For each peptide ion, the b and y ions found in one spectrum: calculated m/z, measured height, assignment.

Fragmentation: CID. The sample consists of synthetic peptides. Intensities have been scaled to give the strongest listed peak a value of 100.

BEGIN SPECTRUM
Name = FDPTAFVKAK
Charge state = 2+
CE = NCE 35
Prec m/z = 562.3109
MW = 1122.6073
#m/z  Height  label
263.103  4  b2
346.245  1  y3
431.263  100  y8^2
445.313  1  y4
488.777  5  y9^2
532.240  2  b5
592.382  4  y5
663.419  4  y6
679.309  1  b6
764.466  3  y7
778.377  1  b7
861.519  16  y8
977.509  1  b9
END SPECTRUM

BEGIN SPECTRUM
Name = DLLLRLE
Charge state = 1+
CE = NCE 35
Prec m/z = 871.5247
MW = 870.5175
#m/z  Height  label
342.202  6  b3
455.286  3  b4
530.330  2  y4
611.388  33  b5
643.414  5  y5
724.472  17  b6
756.498  100  y6
END SPECTRUM

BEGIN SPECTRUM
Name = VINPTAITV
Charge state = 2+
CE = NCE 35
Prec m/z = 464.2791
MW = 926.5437
#m/z  Height  label
213.160  9  b2
219.134  47  y2
327.203  18  b3
332.218  32  y3
403.255  9  y4
424.255  3  b4
525.303  18  b5
596.340  53  b6
601.356  31  y6
709.424  100  b7
715.398  11  y7
810.472  85  b8
828.483  1  y8
END SPECTRUM

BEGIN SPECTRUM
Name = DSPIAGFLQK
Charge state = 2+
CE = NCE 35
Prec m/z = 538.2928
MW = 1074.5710
#m/z  Height  label
203.066  2  b2
275.171  1  y2
388.255  2  y3
413.203  4  b4
437.263  100  y8^2
480.779  2  y9^2
484.240  13  b5
592.345  24  y5
663.382  13  y6
688.330  2  b7
776.466  2  y7
801.414  2  b8
873.519  7  y8
929.473  4  b9
END SPECTRUM

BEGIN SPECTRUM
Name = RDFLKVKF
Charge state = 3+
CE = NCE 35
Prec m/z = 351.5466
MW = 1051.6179
#m/z  Height  label
147.594  1  y2^2
166.086  37  y1
261.176  13  y4^2
272.135  74  b2
294.181  9  y2
317.718  5  y5^2
330.695  8  b5^2
380.229  9  b6^2
391.252  100  y6^2
393.250  28  y3
419.204  42  b3
444.277  84  b7^2
521.345  32  y4
532.288  38  b4
634.429  3  y5
660.383  11  b5
759.451  10  b6
END SPECTRUM

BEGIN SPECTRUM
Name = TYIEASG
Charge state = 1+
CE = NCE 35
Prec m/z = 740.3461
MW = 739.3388
#m/z  Height  label
265.118  7  b2
363.151  8  y4
378.202  9  b3
476.235  17  y5
507.245  32  b4
578.282  91  b5
665.314  100  b6
END SPECTRUM

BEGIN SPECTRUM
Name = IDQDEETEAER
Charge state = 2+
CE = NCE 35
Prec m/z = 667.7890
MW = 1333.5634
#m/z  Height  label
229.118  10  b2
304.162  25  y2
357.177  22  b3
375.199  60  y3
472.204  31  b4
489.704  1  y8^2
504.241  50  y4
553.733  100  y9^2
601.246  29  b5
605.289  94  y5
611.247  40  y10^2
730.289  28  b6
734.332  81  y6
831.337  12  b7
863.374  65  y7
960.379  32  b8
978.401  87  y8
1031.416  13  b9
1106.460  26  y9
1160.459  18  b10
1221.487  18  y10
END SPECTRUM

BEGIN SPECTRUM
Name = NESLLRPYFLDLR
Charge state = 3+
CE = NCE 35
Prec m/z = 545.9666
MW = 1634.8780
#m/z  Height  label
244.093  10  b2
288.203  16  y2
331.125  2  b3
357.201  6  b6^2
403.230  2  y3
444.209  1  b4
462.253  5  y7^2
487.259  1  b8^2
516.314  3  y4
540.303  6  y8^2
596.846  25  y9^2
617.335  2  b10^2
653.388  21  y10^2
663.382  2  y5
674.848  8  b11^2
696.904  100  y11^2
713.394  4  b6
761.425  3  y12^2
923.499  6  y7
END SPECTRUM

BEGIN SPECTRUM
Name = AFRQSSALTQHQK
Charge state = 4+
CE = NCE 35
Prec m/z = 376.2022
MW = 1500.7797
#m/z  Height  label
219.113  8  b2
252.140  10  b4^2
275.171  2  y2
275.824  4  y7^3
295.656  6  b5^2
304.835  4  y8^3
321.172  10  y5^2
333.845  4  y9^3
339.172  8  b6^2
412.230  6  y3
413.233  46  y7^2
428.565  100  y11^3
452.565  2  b12^3
456.749  37  y8^2
477.588  75  y12^3
481.756  6  b9^2
500.265  17  y9^2
503.272  4  b4
540.289  2  y4
641.337  4  y5
END SPECTRUM